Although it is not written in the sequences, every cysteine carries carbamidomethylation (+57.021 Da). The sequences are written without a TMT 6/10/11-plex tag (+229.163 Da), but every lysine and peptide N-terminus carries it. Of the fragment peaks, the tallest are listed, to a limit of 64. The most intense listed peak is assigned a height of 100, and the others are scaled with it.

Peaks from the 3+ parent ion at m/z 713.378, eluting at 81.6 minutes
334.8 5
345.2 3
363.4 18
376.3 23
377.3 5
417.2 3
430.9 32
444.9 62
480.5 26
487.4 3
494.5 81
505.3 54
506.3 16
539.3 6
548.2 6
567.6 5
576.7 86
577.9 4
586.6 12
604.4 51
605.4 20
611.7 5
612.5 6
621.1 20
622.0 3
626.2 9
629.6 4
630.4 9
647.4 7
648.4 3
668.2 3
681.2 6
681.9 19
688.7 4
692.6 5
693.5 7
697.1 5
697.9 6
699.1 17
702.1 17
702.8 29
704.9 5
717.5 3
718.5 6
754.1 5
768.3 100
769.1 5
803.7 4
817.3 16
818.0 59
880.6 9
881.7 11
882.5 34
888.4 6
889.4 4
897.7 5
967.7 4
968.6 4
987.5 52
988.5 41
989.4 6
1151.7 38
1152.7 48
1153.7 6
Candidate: N(deam)GHEGYVPSSYLVEK
Certainty: 0.98
Modified residues: deamidation on N1 | Bond coverage: 11 of 14 | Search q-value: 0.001 | Protein: Tyrosine-protein kinase ITK/TSK (ITK, Q08881) | Protein positions: 215-229 | Precursor neutral mass: 2137.112 Da | Residues the ladder does not order: G2-H3, E4-G5, P8-S9
Labelled peaks: b1 at 345.2, b5^2 at 363.4, y1 at 376.3, y1+i at 377.3, b6^2 at 444.9, y2-18 at 487.4, b7^2 at 494.5, y2 at 505.3, y2+i at 506.3, b3 at 539.3, y8^2 at 576.7, b9^2 at 586.6, y3 at 604.4, y3+i at 605.4, b10-18^2 at 621.1, y9^2 at 626.2, b11-17^2 or b11-18^2 at 702.8, y4 at 717.5, b12^2 at 768.3, b13^2 at 817.3, y5 at 880.6, b14^2 at 881.7, b6 at 888.4, b6+i at 889.4, y6 at 967.7, b7 at 987.5, b7+i at 988.5, y8 at 1151.7

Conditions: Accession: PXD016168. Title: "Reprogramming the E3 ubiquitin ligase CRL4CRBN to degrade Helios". The sample under study is from Homo sapiens. Experimental condition: run type: fraction series; strain: Jurkat; material: cells; health: T-cell acute lymphoblastic leukemia cell line; time: 4 hours; tmt channels: vehicle (DMSO) x3, ALV1 1 µM, ALV2 1 µM; fraction: 9. Digested with trypsin. MS instrument: Orbitrap Fusion Lumos | fragmentation: CID. Expect fragment mass errors of up to 0.5 m/z.